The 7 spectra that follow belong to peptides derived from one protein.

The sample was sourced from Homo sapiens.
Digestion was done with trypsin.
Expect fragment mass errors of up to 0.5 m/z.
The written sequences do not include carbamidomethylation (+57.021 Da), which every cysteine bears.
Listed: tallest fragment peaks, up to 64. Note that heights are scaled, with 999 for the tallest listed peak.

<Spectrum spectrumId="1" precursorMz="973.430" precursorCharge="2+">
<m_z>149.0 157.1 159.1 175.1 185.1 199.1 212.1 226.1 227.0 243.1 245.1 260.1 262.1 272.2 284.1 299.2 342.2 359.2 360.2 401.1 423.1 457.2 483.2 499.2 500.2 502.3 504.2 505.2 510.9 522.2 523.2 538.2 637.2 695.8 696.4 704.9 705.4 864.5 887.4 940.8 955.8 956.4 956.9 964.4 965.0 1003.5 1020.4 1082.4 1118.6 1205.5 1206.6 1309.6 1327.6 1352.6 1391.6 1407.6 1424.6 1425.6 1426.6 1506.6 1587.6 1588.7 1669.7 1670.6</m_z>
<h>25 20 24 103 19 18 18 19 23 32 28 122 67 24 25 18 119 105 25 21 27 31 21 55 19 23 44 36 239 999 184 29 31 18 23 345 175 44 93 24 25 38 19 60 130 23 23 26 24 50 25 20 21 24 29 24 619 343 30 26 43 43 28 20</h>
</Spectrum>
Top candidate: MQYDWSDRNLDYPSR, 99%
Peak labels:
y1 175.1
y2 262.1
y3 359.2
y4 522.2
y5 637.2
y7 864.5
y8 1020.4
y8 2+ 510.9
y11 2+ 704.9
b2 260.1
b3 423.1
b4 538.2
b8 1082.4
b10 1309.6
b11 1424.6
b12 1587.6
y1-H2O 157.1
y2-NH3 245.1
y3-NH3 342.2
y4-H2O 504.2
y8-NH3 1003.5
y9-NH3 1118.6
y10-NH3 1205.5
y11-NH3 1391.6
y13-NH3 1669.7
b2-NH3 243.1
b11-NH3 1407.6
p-H2O 2+ 964.4
immonium W 159.1
y3 isotope 360.2
y4 isotope 523.2
y10-NH3 isotope 1206.6
b11 isotope 1425.6
b12 isotope 1588.7
y13-NH3 isotope 1670.6

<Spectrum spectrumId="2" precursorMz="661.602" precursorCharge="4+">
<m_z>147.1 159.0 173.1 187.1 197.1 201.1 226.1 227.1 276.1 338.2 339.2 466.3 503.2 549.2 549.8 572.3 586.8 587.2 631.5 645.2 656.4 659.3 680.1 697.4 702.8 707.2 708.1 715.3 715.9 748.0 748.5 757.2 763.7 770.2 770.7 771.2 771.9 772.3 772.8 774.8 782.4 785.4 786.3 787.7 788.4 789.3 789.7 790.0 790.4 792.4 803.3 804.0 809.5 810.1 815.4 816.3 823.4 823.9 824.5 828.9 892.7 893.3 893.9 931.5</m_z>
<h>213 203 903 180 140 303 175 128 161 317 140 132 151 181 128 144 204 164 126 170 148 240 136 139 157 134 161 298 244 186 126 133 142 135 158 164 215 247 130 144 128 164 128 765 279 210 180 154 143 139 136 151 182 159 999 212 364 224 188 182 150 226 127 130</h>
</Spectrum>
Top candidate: SISNKELSELIEQLQKNADQVEK, 99%
Peak labels:
y1 147.1
y2 276.1
y4 503.2
y7 803.3
y8 931.5
y12 2+ 715.3
y13 2+ 771.9
y21 3+ 815.4
b2 201.1
b6 659.3
a2 173.1

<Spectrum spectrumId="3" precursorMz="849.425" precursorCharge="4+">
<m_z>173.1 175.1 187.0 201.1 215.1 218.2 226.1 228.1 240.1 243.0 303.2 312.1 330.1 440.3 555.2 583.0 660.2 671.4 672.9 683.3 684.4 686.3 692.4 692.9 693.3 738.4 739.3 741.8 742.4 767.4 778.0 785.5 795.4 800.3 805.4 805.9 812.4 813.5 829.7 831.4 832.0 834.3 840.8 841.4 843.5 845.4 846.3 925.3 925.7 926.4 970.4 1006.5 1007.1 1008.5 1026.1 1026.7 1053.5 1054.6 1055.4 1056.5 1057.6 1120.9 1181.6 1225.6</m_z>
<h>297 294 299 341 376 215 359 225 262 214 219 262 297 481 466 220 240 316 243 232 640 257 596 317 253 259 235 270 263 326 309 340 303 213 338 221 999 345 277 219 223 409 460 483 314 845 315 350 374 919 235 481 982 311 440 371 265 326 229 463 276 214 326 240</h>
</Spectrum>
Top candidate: VTEKEVVKLQNDPQLEAEYQQLQEDHQR, 99%
Peak labels:
y1 175.1
y2 303.2
y3 440.3
y4 555.2
y5 684.4
y6 812.4
y7 925.7
y8 1053.5
y9 1181.6
y10 2+ 672.9
y16 2+ 1006.5
y16 3+ 671.4
y18 2+ 1120.9
b2 201.1
b3 330.1
b6 686.3
b7 785.5
b9 1026.7
b12 2+ 692.4
b14 2+ 805.4
b16 2+ 926.4
b18 2+ 1026.1
b3-H2O 312.1
a2 173.1
y6 isotope 813.5

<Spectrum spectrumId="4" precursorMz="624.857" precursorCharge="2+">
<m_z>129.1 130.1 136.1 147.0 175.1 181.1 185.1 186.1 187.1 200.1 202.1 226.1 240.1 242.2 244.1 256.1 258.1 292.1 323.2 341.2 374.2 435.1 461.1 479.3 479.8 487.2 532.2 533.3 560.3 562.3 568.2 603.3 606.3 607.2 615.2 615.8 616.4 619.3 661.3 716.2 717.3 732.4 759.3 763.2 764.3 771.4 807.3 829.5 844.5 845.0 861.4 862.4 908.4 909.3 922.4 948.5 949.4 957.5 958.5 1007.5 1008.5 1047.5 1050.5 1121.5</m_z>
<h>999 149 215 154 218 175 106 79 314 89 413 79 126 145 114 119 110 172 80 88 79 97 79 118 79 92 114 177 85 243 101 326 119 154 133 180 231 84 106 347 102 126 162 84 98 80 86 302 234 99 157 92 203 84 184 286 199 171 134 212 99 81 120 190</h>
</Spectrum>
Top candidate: YQKLLAASQAR, 99%
Peak labels:
y1 175.1
y3 374.2
y4 461.1
y5 532.2
y6 603.3
y7 716.2
y8 829.5
y9 957.5
y9 2+ 479.3
b2 292.1
b4 533.3
b7-NH3 771.4
p-H2O 2+ 615.8
y9 isotope 958.5

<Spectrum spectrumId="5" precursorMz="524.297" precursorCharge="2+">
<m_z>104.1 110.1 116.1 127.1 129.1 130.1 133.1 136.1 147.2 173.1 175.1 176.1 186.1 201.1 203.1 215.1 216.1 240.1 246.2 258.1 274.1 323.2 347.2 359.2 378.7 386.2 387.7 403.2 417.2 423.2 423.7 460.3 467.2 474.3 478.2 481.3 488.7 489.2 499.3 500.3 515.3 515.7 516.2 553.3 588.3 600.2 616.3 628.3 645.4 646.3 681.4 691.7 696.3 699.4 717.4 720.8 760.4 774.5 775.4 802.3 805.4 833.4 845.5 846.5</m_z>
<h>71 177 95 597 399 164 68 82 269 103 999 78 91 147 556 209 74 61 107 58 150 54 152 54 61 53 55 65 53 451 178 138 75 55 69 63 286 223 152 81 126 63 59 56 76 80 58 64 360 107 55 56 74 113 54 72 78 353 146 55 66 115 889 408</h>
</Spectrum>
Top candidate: AMAEGKITVK, 99%
Peak labels:
y1 147.2
y2 246.2
y3 347.2
y4 460.3
y6 645.4
y6 2+ 323.2
y7 774.5
y7 2+ 387.7
y8 845.5
y8 2+ 423.2
y9 2+ 488.7
b2 203.1
b3 274.1
b4 403.2
b8 802.3
y1-H2O 129.1
y6-NH3 628.3
a2 175.1
p-H2O 2+ 515.3
immonium M 104.1
y6 isotope 646.3
y7 isotope 775.4
y8 isotope 846.5

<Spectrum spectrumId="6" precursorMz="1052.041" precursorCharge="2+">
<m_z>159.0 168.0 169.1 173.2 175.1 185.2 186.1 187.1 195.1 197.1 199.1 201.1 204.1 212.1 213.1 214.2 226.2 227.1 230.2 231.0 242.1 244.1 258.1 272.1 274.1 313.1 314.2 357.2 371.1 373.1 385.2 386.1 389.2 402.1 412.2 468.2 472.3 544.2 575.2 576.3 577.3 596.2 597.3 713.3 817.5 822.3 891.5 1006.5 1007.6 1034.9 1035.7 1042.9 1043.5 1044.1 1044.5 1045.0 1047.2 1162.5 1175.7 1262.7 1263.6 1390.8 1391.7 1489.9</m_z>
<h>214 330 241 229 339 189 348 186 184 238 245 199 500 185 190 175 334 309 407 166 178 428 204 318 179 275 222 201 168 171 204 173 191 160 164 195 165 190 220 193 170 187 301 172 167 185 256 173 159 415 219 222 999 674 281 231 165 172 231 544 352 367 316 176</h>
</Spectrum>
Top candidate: QLENEVKSTQEEIWTLR, 99%
Peak labels:
y1 175.1
y3 389.2
y4 575.2
y6 817.5
y9 1175.7
y10 1262.7
y11 1390.8
y12 1489.9
b2 242.1
b3 371.1
b6 713.3
b4-NH3 468.2
b5-H2O 596.2
b5-NH3 597.3
p-H2O 2+ 1043.5
immonium W 159.0
y10 isotope 1263.6
y11 isotope 1391.7

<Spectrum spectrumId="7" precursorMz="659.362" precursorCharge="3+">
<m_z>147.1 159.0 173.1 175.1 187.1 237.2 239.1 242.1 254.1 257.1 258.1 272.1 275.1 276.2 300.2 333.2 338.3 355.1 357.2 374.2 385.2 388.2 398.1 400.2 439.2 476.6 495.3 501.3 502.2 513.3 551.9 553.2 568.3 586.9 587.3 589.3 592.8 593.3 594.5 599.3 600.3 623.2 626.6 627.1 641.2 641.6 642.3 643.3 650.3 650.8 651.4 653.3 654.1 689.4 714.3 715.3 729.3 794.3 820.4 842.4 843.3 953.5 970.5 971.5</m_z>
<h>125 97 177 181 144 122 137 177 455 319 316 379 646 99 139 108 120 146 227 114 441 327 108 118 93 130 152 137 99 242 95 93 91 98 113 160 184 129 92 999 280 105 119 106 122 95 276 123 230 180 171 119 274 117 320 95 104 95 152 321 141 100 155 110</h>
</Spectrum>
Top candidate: VTHTQKVVLQQDPQQAR, 99%
Peak labels:
y1 175.1
y3 374.2
y4 502.2
y5 599.3
y5 2+ 300.2
y6 714.3
y7 842.4
y8 970.5
y11 2+ 641.6
b3 338.3
b4 439.2
b7 794.3
b10 2+ 568.3
b12 2+ 689.4
y3-NH3 357.2
y8-NH3 953.5
a2 173.1
p-H2O 3+ 653.3
y5 isotope 600.3
y6 isotope 715.3
y7 isotope 843.3
y8 isotope 971.5

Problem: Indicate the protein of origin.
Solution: Periplakin (PPL, O60437).